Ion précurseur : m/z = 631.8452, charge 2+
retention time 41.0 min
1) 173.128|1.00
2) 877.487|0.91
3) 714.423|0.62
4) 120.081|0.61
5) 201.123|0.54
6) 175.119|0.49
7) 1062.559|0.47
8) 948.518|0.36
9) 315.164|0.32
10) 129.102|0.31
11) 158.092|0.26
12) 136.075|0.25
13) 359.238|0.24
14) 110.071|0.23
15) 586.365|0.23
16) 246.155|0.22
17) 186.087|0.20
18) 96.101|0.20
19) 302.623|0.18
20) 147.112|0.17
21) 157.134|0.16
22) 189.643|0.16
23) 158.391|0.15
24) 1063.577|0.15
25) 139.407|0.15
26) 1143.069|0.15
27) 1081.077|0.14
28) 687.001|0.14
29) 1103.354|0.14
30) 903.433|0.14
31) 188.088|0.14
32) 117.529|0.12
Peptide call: SLNAYQQVIAR
Confidence: firm
Mods: none
Matched intensity: 64%
Bond coverage: 8 of 10
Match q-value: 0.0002
Source protein: glutamine--fructose-6-phosphate transaminase (isomerizing) (ASPBRDRAFT_208488, A0A1L9UGQ4)
Taxon: Aspergillus brasiliensis
Order not shown by the fragments: S1-L2, Q7-V8
Fragment matches:
m/z 136.075: Y immonium
m/z 158.092: y1-NH3
m/z 173.128: a2
m/z 175.119: y1
m/z 186.087: internal-NA
m/z 201.123: b2
m/z 246.155: y2
m/z 315.164: b3
m/z 359.238: y3
m/z 586.365: y5
m/z 714.423: y6
m/z 877.487: y7
m/z 948.518: y8
m/z 1062.559: y9

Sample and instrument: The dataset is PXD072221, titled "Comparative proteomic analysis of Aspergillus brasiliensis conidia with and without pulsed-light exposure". Organism(s): Aspergillus brasiliensis CBS 101740. Recorded for this sample: strain: CBS 101740; material: conidia; treatment: untreated control; dose: 0 J/cm2. Proteins were cut into peptides with trypsin. These spectra were measured on Q Exactive HF.